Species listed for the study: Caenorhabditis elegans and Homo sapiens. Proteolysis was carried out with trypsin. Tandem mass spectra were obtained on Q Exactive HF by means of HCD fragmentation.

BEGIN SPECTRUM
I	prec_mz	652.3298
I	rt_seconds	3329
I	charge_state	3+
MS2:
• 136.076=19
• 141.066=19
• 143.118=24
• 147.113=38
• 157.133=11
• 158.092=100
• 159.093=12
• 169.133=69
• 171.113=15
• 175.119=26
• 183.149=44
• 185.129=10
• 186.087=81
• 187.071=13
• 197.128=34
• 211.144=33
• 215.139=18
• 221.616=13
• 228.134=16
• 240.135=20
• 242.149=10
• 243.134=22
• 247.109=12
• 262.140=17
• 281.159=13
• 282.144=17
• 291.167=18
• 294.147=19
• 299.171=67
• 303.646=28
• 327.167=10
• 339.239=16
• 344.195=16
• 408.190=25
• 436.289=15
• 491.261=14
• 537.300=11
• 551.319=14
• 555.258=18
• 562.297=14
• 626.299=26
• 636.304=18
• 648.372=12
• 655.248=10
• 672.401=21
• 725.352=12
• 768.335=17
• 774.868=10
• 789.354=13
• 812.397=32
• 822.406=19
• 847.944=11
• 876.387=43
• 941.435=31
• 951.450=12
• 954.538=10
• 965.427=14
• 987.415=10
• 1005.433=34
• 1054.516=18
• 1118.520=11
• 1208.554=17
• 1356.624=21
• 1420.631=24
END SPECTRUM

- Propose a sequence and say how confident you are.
  VPPIKPN(+0.98)AGEESVM(+15.99)NLDK
Match confidence: fairly confident

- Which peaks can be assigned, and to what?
  147.113 is y1 | 169.133 is a2 | 197.128 is b2 | 262.140 is y2 | 636.304 is y5 | 725.352 is b14-NH3^2+ | 774.868 is y14^2+ | 822.406 is y7 | 951.450 is y8 | 1208.554 is y11 | 1356.624 is y13-CH4SO | 1420.631 is y13

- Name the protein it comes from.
  Succinate dehydrogenase [ubiquinone] flavoprotein subunit, mitochondrial (SDHA, P31040, Homo sapiens), residues 481 to 498.

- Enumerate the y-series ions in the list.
  y1, y2, y5, y7, y8, y11, y13 and y14.

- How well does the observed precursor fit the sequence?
  The theoretical m/z is 652.3312, which gives an error of -2.1 ppm.